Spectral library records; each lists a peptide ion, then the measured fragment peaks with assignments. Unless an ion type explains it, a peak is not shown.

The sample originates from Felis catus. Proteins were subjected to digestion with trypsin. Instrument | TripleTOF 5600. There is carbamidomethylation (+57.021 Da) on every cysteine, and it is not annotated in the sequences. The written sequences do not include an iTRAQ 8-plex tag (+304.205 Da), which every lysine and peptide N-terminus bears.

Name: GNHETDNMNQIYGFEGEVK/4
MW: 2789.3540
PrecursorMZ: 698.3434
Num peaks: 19
110.07 23 imm(H)
136.08 74 imm(Y)
277.12 12 int FE
307.17 10 b3^2
422.22 11 b5^2
451.32 100 y1
476.28 16 b2
550.39 37 y2
613.33 24 b3
714.81 14 b10-NH3^2
723.31 35 b10^2
742.38 36 b4
958.46 24 b6
1054.48 24 b7-H2O
1072.49 77 b7
1203.54 22 b8
1300.56 20 b9-NH3
1317.58 35 b9
1445.66 31 b10
Chance of being right: 99%

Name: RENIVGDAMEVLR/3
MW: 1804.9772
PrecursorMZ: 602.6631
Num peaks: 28
104.05 8 imm(M)
158.09 18 y1-NH3
175.12 65 y1
244.09 12 int EN
261.09 15 int ME
271.18 18 y2-NH3
272.12 8 int VGD
288.21 11 y2
387.27 26 y3
409.25 21 b4^2
516.31 20 y4
573.33 18 b2-NH3
647.35 13 y5
676.40 14 a3
687.37 57 b3-NH3
704.40 40 b3
718.39 86 y6
789.49 66 a4
800.46 10 b4-NH3
817.49 14 b4
833.42 15 y7
890.44 73 y8
916.54 14 b5
989.52 25 y9
1088.60 84 b7
1159.63 46 b8
1419.72 19 b10
1805.98 100 p
Chance of being right: 99%